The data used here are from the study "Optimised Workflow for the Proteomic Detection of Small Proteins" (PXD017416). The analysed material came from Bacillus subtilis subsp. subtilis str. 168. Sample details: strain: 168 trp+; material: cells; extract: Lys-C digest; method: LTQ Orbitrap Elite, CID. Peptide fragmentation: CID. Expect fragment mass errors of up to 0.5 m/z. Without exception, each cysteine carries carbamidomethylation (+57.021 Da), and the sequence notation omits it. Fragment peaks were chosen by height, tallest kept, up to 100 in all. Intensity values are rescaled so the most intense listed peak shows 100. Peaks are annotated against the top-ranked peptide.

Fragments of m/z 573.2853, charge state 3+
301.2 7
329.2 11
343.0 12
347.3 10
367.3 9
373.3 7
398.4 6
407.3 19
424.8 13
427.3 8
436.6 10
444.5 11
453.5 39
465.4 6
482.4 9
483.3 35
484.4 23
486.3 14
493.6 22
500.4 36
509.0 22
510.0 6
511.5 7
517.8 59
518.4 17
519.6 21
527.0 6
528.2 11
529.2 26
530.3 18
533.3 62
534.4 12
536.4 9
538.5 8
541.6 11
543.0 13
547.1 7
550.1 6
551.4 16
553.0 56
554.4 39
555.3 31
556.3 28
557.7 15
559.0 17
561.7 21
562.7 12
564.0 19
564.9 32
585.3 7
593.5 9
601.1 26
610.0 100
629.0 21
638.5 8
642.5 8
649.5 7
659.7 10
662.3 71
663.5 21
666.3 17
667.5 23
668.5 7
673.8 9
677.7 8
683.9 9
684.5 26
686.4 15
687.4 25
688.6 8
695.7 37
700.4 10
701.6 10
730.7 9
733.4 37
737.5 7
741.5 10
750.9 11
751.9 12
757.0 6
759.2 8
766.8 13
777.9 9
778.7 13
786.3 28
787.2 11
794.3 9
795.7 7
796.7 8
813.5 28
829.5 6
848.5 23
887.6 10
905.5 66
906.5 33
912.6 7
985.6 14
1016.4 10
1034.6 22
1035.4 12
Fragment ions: 347.3: y3 +EAK, 533.3: y4 +W, 662.3: y5 +E, 733.4: y6 +A, 848.5: y7 +D, 905.5: y8 +G, 453.5: y8(2+), 517.8: y9(2+) +E, 610.0: y11(2+) +AL, 695.7: y12(2+) +K(+43.01), 751.9: y13(2+) +L, 329.2: b4, 500.4: b5 +K(+43.01), 684.5: b7 +AL, 343.0: b7(2+), 813.5: b8 +E, 407.3: b8(2+), 985.6: b10 +GD, 493.6: b10(2+), 593.5: b12(2+) +AE, 750.9: b14(2+) +WE, 482.4: b5-H2O, 483.3: b5-NH3, 398.4: b8-H2O(2+), 301.2: a4, 554.4: y15(3+) or b6-NH3, 686.4: b13(2+) or y12-H2O(2+), 534.4: y4 isotope, 663.5: y5 isotope, 906.5: y8 isotope
Ranked matches:
#1 GSALK(+43.01)ALEGDAEWEAK | 0.85
PTMs: carbamylation on K5
Molecular formula: C74H116N20O27
Explained intensity: 48%
Bonds covered: 11 of 15
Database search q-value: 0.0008
Organism: Bacillus subtilis